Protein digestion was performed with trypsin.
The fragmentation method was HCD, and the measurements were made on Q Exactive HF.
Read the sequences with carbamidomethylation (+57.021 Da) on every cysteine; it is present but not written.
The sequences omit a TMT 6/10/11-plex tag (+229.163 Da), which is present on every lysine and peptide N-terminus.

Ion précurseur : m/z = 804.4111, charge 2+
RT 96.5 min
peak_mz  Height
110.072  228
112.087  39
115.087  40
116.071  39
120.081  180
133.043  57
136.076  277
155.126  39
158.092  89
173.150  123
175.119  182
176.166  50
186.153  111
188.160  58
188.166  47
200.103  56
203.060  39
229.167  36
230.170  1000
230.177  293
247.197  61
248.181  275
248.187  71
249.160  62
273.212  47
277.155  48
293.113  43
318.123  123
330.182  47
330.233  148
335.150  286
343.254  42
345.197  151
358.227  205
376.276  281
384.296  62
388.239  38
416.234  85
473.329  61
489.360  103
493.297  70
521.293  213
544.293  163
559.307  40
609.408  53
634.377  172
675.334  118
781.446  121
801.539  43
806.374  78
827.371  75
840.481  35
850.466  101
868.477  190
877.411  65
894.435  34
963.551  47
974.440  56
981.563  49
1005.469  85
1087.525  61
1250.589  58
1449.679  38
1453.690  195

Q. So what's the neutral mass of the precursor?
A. In daltons, 1606.808, from (m/z − 1.00728) × 2.

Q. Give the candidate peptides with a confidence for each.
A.
1) QYLFSLYECR (confidence 0.99)

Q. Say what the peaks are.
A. {"112.087": "immonium R-NH3", "120.081": "immonium F", "133.043": "immonium C(cam)", "136.076": "immonium Y", "158.092": "y1-NH3", "175.119": "y1", "230.170": "cleaved tag", "318.123": "y2-NH3", "330.233": "a1", "335.150": "y2", "358.227": "b1", "493.297": "a2", "521.293": "b2", "634.377": "b3", "781.446": "b4", "827.371": "y6", "840.481": "a5", "850.466": "b5-H2O", "868.477": "b5", "963.551": "b6-H2O", "974.440": "y7", "981.563": "b6", "1087.525": "y8", "1250.589": "y9"}

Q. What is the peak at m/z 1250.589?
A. The peak at m/z 1250.589 belongs to y9, i.e. the last 9 residues (YLFSLYECR), charge 1+.

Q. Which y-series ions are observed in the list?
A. y1, y2, y6, y7, y8 and y9.

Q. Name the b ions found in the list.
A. b1, b2, b3, b4, b5 and b6.